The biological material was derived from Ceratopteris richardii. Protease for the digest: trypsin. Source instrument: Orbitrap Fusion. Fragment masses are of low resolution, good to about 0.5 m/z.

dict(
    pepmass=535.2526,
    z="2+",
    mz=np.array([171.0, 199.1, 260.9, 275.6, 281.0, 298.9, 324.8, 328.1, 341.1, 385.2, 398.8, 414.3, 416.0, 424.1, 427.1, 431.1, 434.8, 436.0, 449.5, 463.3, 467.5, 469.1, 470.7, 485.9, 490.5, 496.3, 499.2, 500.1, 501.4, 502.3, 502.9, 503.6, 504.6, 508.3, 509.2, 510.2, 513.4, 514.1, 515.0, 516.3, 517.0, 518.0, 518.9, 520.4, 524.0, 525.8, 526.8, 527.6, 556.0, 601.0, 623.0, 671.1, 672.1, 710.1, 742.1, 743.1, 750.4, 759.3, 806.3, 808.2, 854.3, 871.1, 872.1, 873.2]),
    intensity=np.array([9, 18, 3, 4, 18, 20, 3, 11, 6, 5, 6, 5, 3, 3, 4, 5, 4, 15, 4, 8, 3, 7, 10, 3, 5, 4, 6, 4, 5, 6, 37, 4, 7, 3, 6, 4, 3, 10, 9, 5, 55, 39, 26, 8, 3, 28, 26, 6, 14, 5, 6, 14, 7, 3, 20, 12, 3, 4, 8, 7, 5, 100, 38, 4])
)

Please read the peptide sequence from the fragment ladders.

Given a precursor m/z of 535.2526 and a charge of 2+, the neutral mass equals 1068.491 Da.

y series, read from the C-terminus, beginning at water plus a proton (19.018):
y(n) 469.1: +450.1 = a gap, left open
y(n) 556.0: +86.9 = S
y(n) 671.1: +115.1 = D
y(n) 742.1: +71.0 = A
y(n) 871.1: +129.0 = E
How far from the last y ion to MH+? 198.4 = perhaps P + T, or V + V (order unknown)

b series, N-terminal residue first, counted from a proton (1.007):
b2 199.1: +198.1 = perhaps P + T, or V + V (order unknown)
b3 328.1: +129.0 = E
b(n) 514.1: +186.0 = perhaps W, or A + D, or E + G, or S + V (order unknown)

Combined: [gap 198.1]EADS[gap 450.1]. These steps give only the mass of each gap.

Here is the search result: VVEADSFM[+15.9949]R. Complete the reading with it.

Gap 198.1 -> VV (198.137)
Gap 450.1 -> FM[+15.9949]R (450.205)
Total: 1068.491 Da calculated, 1068.491 Da from the precursor.

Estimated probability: 99%
What each peak is: 171.0 -> a2 | 199.1 -> b2 | 328.1 -> b3 | 436.0 -> y7^2 | 469.1 -> y3 | 514.1 -> b5 | 556.0 -> y4 | 671.1 -> y5 | 672.1 -> y5 13C | 742.1 -> y6 | 743.1 -> y6 13C | 854.3 -> y7-NH3 | 871.1 -> y7 | 872.1 -> y7 13C